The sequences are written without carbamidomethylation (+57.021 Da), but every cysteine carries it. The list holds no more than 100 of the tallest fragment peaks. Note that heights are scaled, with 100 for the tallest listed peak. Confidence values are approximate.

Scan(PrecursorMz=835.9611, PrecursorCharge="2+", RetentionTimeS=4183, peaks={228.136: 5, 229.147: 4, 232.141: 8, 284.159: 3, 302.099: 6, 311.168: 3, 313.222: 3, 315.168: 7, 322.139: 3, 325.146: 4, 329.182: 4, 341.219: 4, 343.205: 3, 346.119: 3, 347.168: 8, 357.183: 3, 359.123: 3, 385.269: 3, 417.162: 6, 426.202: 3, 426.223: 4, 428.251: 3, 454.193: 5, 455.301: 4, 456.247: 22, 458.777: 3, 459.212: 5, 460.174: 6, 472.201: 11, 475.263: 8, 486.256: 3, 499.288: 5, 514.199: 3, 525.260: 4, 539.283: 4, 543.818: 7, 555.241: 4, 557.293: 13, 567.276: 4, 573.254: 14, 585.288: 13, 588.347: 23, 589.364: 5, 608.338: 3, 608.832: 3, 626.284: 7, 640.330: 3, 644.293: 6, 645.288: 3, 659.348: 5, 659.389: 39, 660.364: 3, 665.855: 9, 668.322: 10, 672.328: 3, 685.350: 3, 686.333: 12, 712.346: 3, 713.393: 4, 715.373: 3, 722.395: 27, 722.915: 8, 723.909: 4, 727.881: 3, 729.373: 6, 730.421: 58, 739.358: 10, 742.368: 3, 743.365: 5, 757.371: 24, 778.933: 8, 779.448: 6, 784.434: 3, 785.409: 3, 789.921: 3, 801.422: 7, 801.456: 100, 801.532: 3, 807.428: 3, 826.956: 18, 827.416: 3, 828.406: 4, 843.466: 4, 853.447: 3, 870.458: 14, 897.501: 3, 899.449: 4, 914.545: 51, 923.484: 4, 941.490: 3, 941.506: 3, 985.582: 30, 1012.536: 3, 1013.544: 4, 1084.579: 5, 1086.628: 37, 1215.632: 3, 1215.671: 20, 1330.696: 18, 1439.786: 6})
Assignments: 232.14 y2 +GR | 347.17 y3 +D | 475.26 y4 +K | 588.35 y5 +L | 659.39 y6 +A | 730.42 y7 +A | 801.46 y8 +A | 914.55 y9 +L | 985.58 y10 +A | 1086.63 y11 +T | 543.82 y11^2+ | 1215.67 y12 +E | 608.34 y12^2+ | 1330.70 y13 +D | 665.86 y13^2+ | 722.40 y14^2+ +I | 778.93 y15^2+ +L | 228.14 b3 +GGL | 341.22 b4 +I | 456.25 b5 +D | 585.29 b6 +E | 686.33 b7 +T | 757.37 b8 +A | 870.46 b9 +L | 941.49 b10 +A | 1012.54 b11 +A | 1439.79 b15 | 713.39 y7-17 | 784.43 y8-17 | 567.28 b6-18 | 668.32 b7-18 | 739.36 b8-18 | 923.48 b10-18 | 313.22 a4 | 428.25 a5 | 557.29 a6 | 826.96 precursor-18^2+ | 417.16 int DETA | 459.21 int IDET
Candidate: GGLIDETALAAALKDGR [99%]
Modified residues: none | Calculated monoisotopic mass: 1669.8999 Da | Intensity explained: 71% | Cleavages seen: 14 of 16 | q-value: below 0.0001 | Precursor neutral mass: 1669.908 Da

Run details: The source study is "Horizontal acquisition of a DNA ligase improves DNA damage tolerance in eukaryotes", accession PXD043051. Organism(s): Adineta vaga. The sample: material: whole animal soluble protein extract. The proteins underwent trypsin digestion. Recorded on timsTOF Pro.